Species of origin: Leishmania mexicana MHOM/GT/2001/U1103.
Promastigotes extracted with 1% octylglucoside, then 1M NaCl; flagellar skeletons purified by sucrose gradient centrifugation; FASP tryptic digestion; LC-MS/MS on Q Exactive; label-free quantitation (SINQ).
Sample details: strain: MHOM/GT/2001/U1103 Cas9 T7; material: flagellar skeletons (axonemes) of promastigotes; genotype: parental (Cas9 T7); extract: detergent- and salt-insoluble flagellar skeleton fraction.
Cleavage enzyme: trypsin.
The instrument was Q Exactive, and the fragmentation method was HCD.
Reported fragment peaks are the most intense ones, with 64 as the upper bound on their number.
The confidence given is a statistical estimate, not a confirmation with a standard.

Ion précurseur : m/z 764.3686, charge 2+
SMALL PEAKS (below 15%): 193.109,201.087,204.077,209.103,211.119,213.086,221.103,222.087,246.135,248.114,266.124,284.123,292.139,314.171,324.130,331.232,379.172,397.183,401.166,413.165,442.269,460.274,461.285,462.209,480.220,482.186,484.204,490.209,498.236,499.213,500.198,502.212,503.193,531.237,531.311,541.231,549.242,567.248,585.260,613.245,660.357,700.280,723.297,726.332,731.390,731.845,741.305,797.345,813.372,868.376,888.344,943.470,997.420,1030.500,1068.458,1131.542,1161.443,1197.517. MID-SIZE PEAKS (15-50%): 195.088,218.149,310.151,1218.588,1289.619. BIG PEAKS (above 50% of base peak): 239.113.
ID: THASTSPDAEAELAK
Probability correct: 0.99
PTMs: none; Theoretical neutral mass: 1526.7213 Da; Precursor error: +0.9 ppm; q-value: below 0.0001; Taxon: Leishmania mexicana; Precursor neutral mass: 1526.723 Da; Residues whose order the peaks leave open: T1-H2, P7-D8, A14-K15
Peaks accounted for:
201.09  internal AE
209.10  internal HA
211.12  a2
213.09  internal PD
218.15  y2
221.10  b2-H2O
239.11  b2
284.12  internal PDA
292.14  b3-H2O
310.15  b3
314.17  internal AEL
331.23  y3
379.17  b4-H2O
397.18  b4
401.17  internal TSPD
413.17  internal PDAE
442.27  y4-H2O
460.27  y4
480.22  b5-H2O
484.20  internal PDAEA
490.21  b10-H2O(2+)
498.24  b5
499.21  b10(2+)
531.31  y5
567.25  b6-H2O
585.26  b6
613.25  internal PDAEAE
660.36  y6
731.39  y7
797.35  b8
868.38  b9
943.47  y9
997.42  b10
1030.50  y10
1068.46  b11
1131.54  y11
1197.52  b12
1218.59  y12
1289.62  y13